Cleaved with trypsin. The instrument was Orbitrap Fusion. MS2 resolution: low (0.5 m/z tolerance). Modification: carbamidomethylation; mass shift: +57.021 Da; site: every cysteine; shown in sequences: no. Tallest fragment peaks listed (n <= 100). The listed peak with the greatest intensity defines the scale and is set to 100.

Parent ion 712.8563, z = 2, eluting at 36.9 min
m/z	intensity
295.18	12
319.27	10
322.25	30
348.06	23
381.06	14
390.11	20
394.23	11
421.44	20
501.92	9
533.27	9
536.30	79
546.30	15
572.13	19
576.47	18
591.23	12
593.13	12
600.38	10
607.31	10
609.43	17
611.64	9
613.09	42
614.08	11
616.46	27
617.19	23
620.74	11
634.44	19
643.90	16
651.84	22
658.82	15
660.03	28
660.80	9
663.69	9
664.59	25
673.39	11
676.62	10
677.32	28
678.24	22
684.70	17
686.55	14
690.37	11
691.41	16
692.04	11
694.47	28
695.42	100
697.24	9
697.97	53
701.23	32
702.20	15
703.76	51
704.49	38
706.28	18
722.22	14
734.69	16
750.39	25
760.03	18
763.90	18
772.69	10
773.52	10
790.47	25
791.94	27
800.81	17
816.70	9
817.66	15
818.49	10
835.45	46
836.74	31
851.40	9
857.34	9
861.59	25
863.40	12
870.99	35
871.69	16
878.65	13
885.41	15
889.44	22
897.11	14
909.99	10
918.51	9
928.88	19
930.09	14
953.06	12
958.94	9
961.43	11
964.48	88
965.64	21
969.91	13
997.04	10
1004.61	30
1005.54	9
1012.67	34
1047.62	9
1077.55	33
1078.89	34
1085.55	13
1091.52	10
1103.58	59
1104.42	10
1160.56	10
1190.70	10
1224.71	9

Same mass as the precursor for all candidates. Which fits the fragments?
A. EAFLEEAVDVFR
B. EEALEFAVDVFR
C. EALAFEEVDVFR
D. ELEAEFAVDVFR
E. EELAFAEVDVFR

Candidate A.

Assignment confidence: 99%
Annotation:
y2: 322.25
y4: 536.30
y7: 835.45
y8: 964.48
y9: 1077.55
y10: 1224.71
y10++: 613.09
b7: 790.47
b8: 889.44
b9: 1004.61
b10: 1103.58
b10-H2O: 1085.55
p-H2O++: 703.76
y8 isotope: 965.64
b9 isotope: 1005.54
b10 isotope: 1104.42